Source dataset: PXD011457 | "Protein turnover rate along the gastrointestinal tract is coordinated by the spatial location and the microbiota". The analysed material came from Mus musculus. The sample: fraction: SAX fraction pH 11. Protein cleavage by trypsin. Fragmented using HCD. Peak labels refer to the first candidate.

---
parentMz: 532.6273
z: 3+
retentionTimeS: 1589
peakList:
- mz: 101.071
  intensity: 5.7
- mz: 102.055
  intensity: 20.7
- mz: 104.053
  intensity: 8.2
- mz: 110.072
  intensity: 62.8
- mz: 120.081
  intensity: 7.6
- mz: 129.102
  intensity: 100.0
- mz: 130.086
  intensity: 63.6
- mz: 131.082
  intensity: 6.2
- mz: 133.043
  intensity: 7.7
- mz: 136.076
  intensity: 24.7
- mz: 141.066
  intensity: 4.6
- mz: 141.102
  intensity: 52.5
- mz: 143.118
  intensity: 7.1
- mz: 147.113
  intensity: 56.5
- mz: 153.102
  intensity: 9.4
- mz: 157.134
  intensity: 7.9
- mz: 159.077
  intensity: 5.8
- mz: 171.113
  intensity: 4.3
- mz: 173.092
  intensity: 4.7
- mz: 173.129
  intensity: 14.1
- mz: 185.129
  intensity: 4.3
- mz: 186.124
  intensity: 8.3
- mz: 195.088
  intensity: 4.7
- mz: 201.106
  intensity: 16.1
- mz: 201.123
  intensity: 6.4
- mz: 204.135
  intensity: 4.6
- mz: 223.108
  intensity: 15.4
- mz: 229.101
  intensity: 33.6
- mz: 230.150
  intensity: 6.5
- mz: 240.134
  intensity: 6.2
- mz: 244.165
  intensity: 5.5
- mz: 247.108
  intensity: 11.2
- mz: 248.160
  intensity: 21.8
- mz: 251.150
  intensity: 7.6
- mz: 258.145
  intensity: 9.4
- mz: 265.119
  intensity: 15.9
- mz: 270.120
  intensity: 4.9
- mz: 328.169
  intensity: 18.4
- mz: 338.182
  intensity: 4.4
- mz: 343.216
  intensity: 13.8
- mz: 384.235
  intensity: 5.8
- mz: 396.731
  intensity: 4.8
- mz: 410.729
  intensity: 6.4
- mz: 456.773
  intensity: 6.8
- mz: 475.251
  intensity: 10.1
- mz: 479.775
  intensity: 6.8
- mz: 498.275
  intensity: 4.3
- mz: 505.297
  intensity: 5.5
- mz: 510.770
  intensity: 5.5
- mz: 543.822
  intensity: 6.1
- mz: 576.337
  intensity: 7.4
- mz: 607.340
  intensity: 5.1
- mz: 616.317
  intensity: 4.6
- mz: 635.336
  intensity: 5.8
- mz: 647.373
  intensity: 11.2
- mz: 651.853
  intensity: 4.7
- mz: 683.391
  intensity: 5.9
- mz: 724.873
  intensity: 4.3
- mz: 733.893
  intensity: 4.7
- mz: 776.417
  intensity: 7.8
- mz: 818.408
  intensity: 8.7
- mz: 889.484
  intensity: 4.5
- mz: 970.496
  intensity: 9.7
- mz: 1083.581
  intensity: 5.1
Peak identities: 147.113: y1 | 248.160: y2 | 505.297: y5 | 576.337: y6 | 647.373: y7 | 776.417: y8 | 970.496: y10 | 1083.581: y11 | 186.124: b1 | 683.391: b6 | 410.729: b7++ | 475.251: b8++ | 510.770: b9++ | 129.102: y1-H2O | 130.086: y1-NH3 | 230.150: y2-H2O | 616.317: b12-H2O++ | 240.134: internal GTV-H2O | 258.145: internal GTV | 328.169: internal PMV | 498.275: internal PMVLG | 635.336: internal PMVLGH | 102.055: E immonium | 104.053: M immonium | 110.072: H immonium
Top hit: (cam)-KPMVLGHEAAGTVTK
Confidence: 0.60
Next best: K(cam)PMVLGHEAAGTVTK - 0.20; KPM(cam)VLGHEAAGTVTK - 0.05